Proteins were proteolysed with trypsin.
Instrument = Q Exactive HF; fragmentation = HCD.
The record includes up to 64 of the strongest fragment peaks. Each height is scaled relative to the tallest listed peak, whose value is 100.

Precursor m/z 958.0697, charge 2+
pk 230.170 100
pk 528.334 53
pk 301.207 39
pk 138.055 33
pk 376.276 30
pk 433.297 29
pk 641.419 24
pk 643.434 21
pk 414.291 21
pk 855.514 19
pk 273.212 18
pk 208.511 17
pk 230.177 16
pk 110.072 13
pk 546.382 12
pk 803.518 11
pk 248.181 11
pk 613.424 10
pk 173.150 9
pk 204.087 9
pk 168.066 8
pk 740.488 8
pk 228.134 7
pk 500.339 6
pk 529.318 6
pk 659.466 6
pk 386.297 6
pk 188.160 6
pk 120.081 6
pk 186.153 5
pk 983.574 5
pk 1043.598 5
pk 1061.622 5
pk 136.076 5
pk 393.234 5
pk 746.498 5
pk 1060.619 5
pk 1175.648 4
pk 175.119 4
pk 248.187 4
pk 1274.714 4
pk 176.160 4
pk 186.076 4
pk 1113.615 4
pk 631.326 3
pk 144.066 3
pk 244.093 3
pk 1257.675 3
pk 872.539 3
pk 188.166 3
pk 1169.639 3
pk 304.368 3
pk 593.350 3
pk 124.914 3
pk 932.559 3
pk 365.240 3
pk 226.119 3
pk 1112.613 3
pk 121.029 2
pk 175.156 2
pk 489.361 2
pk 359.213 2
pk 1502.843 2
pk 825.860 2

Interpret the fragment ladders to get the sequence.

A precursor at m/z 958.0697 with charge 2+ means a neutral mass of 1914.125 Da.

y series, read from the C-terminus, beginning at water plus a proton (19.018):
y1 376.276: +357.258 = K(+229.16)
y2 433.297: +57.021 = G
y3 546.382: +113.085 = L/I
y4 659.466: +113.084 = L/I
y5 746.498: +87.032 = S
y6 803.518: +57.020 = G
y7 932.559: +129.041 = E
y8 1060.619: +128.060 = Q
y9 1175.648: +115.029 = D
y10 1274.714: +99.066 = V
Spacing between the final y ion and MH+: 640.42 = a gap, left open

Starting from a proton (1.007), the b series reads from the N-terminus:
b1 301.207: +300.200 = A with the terminal +229.16
b2 414.291: +113.084 = L/I
b3 528.334: +114.043 = N
b4 641.419: +113.085 = L/I
b5 740.488: +99.069 = V
b6 855.514: +115.026 = D
b7 983.574: +128.060 = Q
b8 1112.613: +129.039 = E
b9 1169.639: +57.026 = G

The spectrum is assigned to [TMT6plex]-ALNIVDQEGSLLGK[TMT6plex], calculated mass 1914.119 Da. Caveat: nothing in these steps tells L from I.

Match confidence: 0.99
Ions assigned:
  228.134 int. LN
  230.170 intact tag
  244.093 int. DQ
  273.212 a1
  301.207 b1
  376.276 y1
  386.297 a2
  414.291 b2
  433.297 y2
  500.339 a3
  528.334 b3
  546.382 y3
  613.424 a4
  641.419 b4
  659.466 y4
  740.488 b5
  746.498 y5
  803.518 y6
  855.514 b6
  932.559 y7
  983.574 b7
  1043.598 y8-17
  1060.619 y8
  1061.622 y8 13C
  1112.613 b8
  1113.615 b8 13C
  1169.639 b9
  1175.648 y9
  1274.714 y10